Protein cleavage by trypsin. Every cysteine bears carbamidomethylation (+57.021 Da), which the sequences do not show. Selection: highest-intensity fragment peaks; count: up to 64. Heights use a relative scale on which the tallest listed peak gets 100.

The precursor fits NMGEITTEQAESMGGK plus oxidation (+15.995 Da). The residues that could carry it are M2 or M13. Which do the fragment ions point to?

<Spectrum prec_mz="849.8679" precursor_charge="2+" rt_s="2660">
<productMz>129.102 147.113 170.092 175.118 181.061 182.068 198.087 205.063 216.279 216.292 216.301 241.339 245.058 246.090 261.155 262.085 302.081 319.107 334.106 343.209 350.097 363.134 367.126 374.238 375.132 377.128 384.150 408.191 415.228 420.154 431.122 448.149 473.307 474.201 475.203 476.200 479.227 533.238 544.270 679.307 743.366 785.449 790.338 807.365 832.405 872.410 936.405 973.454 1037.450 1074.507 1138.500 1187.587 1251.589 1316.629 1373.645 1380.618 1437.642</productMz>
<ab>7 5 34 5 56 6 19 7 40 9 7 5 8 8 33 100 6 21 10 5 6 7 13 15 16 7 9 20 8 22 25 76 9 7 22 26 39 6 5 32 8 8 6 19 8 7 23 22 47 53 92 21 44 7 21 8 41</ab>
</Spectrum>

The evidence from b2 at 262.085, b4 at 448.149 and y11 at 1138.500 fits M2 and not M13. The peptide is NM[Oxidation]GEITTEQAESMGGK, with the modification on M2.

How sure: 99%
Annotated peaks:
- 262.085: b2
- 1138.500: y11
- 448.149: b4
- 1037.450: y10
- 1251.589: y12
- 1437.642: y14
- 479.227: y5
- 261.155: y3
- 679.307: y7
- 431.122: b4-NH3
- 936.405: y9
- 420.154: a4
- 319.107: b3
- 198.087: b2-CH4SO
- 807.365: y8
- 334.106: M[Oxidation]GE internal
- 384.150: b4-CH4SO
- 1380.618: y13
- 245.058: b2-NH3
- 246.090: MGG internal
- 205.063: M[Oxidation]G internal
- 129.102: y1-H2O
- 302.081: b3-NH3
- 790.338: y8-NH3
- 147.113: y1